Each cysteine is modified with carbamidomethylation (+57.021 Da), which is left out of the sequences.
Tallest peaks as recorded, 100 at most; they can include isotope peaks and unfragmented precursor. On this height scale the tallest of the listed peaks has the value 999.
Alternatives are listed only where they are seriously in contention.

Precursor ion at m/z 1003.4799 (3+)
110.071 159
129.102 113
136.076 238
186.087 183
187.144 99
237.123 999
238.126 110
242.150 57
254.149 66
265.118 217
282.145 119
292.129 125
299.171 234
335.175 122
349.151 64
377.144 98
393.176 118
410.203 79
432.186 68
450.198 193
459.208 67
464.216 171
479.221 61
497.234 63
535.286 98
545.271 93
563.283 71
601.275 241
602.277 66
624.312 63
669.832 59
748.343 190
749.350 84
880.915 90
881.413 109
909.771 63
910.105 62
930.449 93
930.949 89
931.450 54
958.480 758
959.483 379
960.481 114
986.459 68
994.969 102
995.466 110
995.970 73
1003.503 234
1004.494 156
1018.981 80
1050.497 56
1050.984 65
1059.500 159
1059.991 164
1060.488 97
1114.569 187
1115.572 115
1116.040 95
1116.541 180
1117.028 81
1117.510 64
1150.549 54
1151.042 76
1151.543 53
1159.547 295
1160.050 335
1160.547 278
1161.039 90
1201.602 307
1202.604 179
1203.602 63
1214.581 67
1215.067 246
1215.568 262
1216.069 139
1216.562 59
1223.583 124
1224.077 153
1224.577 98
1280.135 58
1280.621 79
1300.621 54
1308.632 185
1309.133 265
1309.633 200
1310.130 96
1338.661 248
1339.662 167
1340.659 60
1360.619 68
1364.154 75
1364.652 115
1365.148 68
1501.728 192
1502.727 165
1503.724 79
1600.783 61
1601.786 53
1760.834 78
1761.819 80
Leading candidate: TYQGLQSLEEVCVYHSGVPIFHEGMK
How sure: 99%
Alternatives: none found
PTMs: only the fixed ones
Theoretical neutral mass: 3007.4208 Da
Precursor mass error: -1.0 ppm
Source protein: Cysteine and histidine-rich domain-containing protein 1 (Chordc1, Q9D1P4)
Species: Mus musculus
Measured neutral mass: 3007.418 Da
Residues whose order the peaks leave open: T1-Y2, G17-V18, P19-I20, G24-K26
Peak annotations:
- 237.123: a2
- 958.480: y8
- 959.483: y8 13C
- 1160.050: y20^2+ 13C
- 1201.602: y11
- 1159.547: y20^2+
- 1160.547: y20^2+ 13C2
- 1309.133: y23^2+ 13C
- 1215.568: y21-17^2+ 13C
- 1338.661: y12
- 1215.067: y21-17^2+
- 601.275: y5
- 136.076: imm Y
- 299.171: QGL internal
- 265.118: b2
- 1309.633: y23^2+ 13C2
- 450.198: b4
- 1501.728: y13
- 748.343: y6
- 1114.569: y10
- 1308.632: y23^2+
- 186.087: QG internal
- 1116.541: y19^2+ 13C
- 1202.604: y11 13C
- 464.216: y4
- 1339.662: y12 13C
- 1502.727: y13 13C
- 1059.500: y18^2+
- 110.071: imm H
- 1224.077: y21^2+ 13C
- 1216.069: y21-17^2+ 13C2
- 292.129: YQ internal
- 1223.583: y21^2+
- 335.175: y3
- 393.176: b3
- 1364.652: y24-17^2+ 13C
- 1115.572: y10 13C
- 960.481: y8 13C2
- 129.102: y1-18
- 995.466: y17^2+ 13C
- 238.126: a2 13C
- 881.413: y15^2+ 13C
- 994.969: y17^2+
- 1224.577: y21^2+ 13C2
- 535.286: a5
- 1310.130: y23^2+ 13C3
- 1116.040: y19^2+
- 545.271: b5-18
- 930.449: y16^2+
- 1161.039: y20^2+ 13C3
- 880.915: y15^2+
- 930.949: y16^2+ 13C
- 749.350: y6 13C
- 1503.724: y13 13C2
- 1760.834: y15
- 1151.042: y20-18^2+ 13C
- 1364.154: y24-17^2+
- 995.970: y17^2+ 13C2
- 563.283: b5
- 1365.148: y24-17^2+ 13C2
- 432.186: b4-18
- 986.459: y17-17^2+
- 1214.581: y21-18^2+
- 459.208: SLEE internal
- 254.149: GVP internal
- 602.277: y5 13C
- 1050.984: y18-17^2+
- 349.151: YQG internal
- 624.312: PIFHE internal
- 1203.602: y11 13C2
- 1600.783: y14
- 1340.659: y12 13C2
- 669.832: y12^2+
- 1216.562: y21-17^2+ 13C3
- 242.150: LQ internal
- 1150.549: y20-18^2+
- 931.450: y16^2+ 13C2
- 1601.786: y14 13C
- 1151.543: y20-18^2+ 13C2

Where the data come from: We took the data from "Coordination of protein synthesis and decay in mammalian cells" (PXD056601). Material from Mus musculus was analysed. Proteolysis: trypsin. These are HCD spectra acquired on Orbitrap Exploris 480.